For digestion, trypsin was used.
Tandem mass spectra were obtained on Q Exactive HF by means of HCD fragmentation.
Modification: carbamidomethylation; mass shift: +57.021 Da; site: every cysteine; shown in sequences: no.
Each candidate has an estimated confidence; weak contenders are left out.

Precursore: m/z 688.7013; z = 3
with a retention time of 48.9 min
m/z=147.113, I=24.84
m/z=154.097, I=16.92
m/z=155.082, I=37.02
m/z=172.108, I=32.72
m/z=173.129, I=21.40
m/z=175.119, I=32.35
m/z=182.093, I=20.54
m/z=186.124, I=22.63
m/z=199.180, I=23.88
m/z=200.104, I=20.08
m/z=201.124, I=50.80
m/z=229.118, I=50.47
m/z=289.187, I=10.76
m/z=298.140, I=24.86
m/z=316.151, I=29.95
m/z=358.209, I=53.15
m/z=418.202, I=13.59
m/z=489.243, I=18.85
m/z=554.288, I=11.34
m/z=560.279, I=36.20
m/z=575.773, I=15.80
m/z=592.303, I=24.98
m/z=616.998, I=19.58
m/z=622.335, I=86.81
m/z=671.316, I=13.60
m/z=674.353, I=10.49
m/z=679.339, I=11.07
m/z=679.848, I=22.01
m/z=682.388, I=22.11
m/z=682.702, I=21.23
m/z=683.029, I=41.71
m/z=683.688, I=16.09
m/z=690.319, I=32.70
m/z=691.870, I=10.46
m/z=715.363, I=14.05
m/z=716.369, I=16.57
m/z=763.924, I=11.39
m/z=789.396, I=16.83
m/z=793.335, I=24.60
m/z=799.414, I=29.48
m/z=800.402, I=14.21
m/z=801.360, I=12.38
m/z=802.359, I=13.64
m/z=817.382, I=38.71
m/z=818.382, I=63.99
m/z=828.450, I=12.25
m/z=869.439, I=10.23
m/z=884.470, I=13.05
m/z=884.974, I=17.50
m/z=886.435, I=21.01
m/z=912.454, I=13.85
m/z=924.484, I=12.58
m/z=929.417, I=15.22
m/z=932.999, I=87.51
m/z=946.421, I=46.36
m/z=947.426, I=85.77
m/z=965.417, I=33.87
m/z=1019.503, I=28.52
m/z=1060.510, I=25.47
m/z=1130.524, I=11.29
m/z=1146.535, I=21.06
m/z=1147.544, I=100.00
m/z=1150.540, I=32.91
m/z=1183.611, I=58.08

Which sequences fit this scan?
1. QAPGLSQAKPSLPDRNDAAK 99%

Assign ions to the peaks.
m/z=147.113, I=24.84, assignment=y1
m/z=154.097, I=16.92, assignment=?
m/z=155.082, I=37.02, assignment=?
m/z=172.108, I=32.72, assignment=a2
m/z=173.129, I=21.40, assignment=?
m/z=175.119, I=32.35, assignment=?
m/z=182.093, I=20.54, assignment=b2-H2O
m/z=186.124, I=22.63, assignment=?
m/z=199.180, I=23.88, assignment=?
m/z=200.104, I=20.08, assignment=b2
m/z=201.124, I=50.80, assignment=y2-NH3
m/z=229.118, I=50.47, assignment=?
m/z=289.187, I=10.76, assignment=y3
m/z=298.140, I=24.86, assignment=?
m/z=316.151, I=29.95, assignment=?
m/z=358.209, I=53.15, assignment=?
m/z=418.202, I=13.59, assignment=?
m/z=489.243, I=18.85, assignment=?
m/z=554.288, I=11.34, assignment=b6
m/z=560.279, I=36.20, assignment=?
m/z=575.773, I=15.80, assignment=?
m/z=592.303, I=24.98, assignment=y11(2+)
m/z=616.998, I=19.58, assignment=?
m/z=622.335, I=86.81, assignment=y18(3+)
m/z=671.316, I=13.60, assignment=?
m/z=674.353, I=10.49, assignment=y6
m/z=679.339, I=11.07, assignment=?
m/z=679.848, I=22.01, assignment=?
m/z=682.388, I=22.11, assignment=?
m/z=682.702, I=21.23, assignment=parent-H2O(3+)
m/z=683.029, I=41.71, assignment=parent-NH3(3+)
m/z=683.688, I=16.09, assignment=?
m/z=690.319, I=32.70, assignment=?
m/z=691.870, I=10.46, assignment=y13(2+)
m/z=715.363, I=14.05, assignment=?
m/z=716.369, I=16.57, assignment=?
m/z=763.924, I=11.39, assignment=?
m/z=789.396, I=16.83, assignment=y7
m/z=793.335, I=24.60, assignment=?
m/z=799.414, I=29.48, assignment=y15(2+)
m/z=800.402, I=14.21, assignment=?
m/z=801.360, I=12.38, assignment=?
m/z=802.359, I=13.64, assignment=?
m/z=817.382, I=38.71, assignment=?
m/z=818.382, I=63.99, assignment=?
m/z=828.450, I=12.25, assignment=?
m/z=869.439, I=10.23, assignment=?
m/z=884.470, I=13.05, assignment=y17(2+)
m/z=884.974, I=17.50, assignment=y17(2+) M+1
m/z=886.435, I=21.01, assignment=y8
m/z=912.454, I=13.85, assignment=?
m/z=924.484, I=12.58, assignment=y18-NH3(2+)
m/z=929.417, I=15.22, assignment=?
m/z=932.999, I=87.51, assignment=y18(2+)
m/z=946.421, I=46.36, assignment=?
m/z=947.426, I=85.77, assignment=?
m/z=965.417, I=33.87, assignment=?
m/z=1019.503, I=28.52, assignment=?
m/z=1060.510, I=25.47, assignment=?
m/z=1130.524, I=11.29, assignment=?
m/z=1146.535, I=21.06, assignment=?
m/z=1147.544, I=100.00, assignment=?
m/z=1150.540, I=32.91, assignment=?
m/z=1183.611, I=58.08, assignment=y11